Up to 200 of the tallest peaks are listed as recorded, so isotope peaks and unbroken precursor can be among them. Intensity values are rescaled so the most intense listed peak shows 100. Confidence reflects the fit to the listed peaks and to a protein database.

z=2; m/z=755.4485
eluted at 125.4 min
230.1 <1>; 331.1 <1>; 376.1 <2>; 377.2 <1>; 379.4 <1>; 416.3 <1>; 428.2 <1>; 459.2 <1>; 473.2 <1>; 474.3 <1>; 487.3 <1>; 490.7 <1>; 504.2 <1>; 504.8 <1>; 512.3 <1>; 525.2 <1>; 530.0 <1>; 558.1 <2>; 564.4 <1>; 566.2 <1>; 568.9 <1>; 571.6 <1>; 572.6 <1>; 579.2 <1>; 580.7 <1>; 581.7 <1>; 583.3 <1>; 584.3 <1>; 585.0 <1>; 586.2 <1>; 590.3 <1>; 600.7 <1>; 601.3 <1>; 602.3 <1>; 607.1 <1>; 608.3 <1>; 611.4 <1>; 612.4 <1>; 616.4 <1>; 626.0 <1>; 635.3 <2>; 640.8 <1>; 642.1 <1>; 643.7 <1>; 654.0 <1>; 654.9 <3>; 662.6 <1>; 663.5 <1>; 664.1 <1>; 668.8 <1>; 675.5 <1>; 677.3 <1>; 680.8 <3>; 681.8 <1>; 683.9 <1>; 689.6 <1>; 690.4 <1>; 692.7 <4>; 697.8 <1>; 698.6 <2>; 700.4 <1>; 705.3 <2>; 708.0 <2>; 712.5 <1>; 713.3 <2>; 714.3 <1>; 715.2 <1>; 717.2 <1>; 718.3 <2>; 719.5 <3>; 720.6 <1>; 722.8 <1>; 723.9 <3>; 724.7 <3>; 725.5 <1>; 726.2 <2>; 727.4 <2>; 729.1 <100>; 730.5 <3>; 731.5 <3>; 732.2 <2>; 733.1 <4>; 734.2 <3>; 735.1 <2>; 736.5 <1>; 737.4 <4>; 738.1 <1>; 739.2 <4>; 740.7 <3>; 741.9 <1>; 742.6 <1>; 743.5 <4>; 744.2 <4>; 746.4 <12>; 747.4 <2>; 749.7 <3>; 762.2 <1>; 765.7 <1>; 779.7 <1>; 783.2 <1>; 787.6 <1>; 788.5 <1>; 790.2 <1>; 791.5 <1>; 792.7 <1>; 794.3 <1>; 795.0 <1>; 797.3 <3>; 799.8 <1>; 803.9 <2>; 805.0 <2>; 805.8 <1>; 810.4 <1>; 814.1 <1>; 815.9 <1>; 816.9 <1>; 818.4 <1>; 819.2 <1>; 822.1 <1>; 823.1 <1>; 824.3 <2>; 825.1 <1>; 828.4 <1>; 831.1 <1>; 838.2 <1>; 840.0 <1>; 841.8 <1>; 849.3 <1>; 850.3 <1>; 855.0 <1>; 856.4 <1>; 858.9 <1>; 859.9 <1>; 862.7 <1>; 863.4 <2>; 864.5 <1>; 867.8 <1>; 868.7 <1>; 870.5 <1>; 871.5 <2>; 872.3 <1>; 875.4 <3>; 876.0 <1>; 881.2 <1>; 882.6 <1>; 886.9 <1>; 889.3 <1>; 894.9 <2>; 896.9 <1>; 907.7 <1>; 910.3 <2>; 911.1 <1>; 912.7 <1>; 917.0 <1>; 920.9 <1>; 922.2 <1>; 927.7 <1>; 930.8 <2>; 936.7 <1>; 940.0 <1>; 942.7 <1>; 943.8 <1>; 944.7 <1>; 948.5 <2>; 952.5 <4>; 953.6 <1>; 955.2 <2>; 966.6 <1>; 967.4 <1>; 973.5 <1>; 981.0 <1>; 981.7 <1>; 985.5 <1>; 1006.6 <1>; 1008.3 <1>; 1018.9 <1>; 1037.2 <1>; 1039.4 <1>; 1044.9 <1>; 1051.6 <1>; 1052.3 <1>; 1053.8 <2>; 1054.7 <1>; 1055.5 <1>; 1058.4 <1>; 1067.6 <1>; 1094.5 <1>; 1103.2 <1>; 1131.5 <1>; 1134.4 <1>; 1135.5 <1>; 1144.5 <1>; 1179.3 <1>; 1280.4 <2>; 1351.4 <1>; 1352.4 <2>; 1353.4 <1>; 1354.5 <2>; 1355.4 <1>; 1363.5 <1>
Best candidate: [+229.1629]-TQVFGLMQK[+229.1629]
Est. probability: 0.90
Precursor error: +2.2 ppm; Cleavages seen: 3 of 8; Measured neutral mass: 1508.882 Da; Stretches of unproven order: T1-V3, F4-L6, M7-Q8
Interpreted peaks: [(376.1, "y1"), (635.3, "y3"), (952.5, "y6"), (875.4, "b6"), (730.5, "y4-H2O"), (746.4, "precursor-H2O++"), (377.2, "y1 isotope"), (953.6, "y6 isotope")]

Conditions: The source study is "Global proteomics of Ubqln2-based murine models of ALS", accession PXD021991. Species listed for the study: Homo sapiens and Mus musculus. Sample details: material: hippocampus; tmt channels: Ubqln2 knockout and wild type littermates mixed; method: TMT10-plex SPS-MS3, Orbitrap Fusion; fraction: 11. Cleaved with trypsin. Fragmentation = CID. The fragment scans are low resolution (about ±0.5 m/z).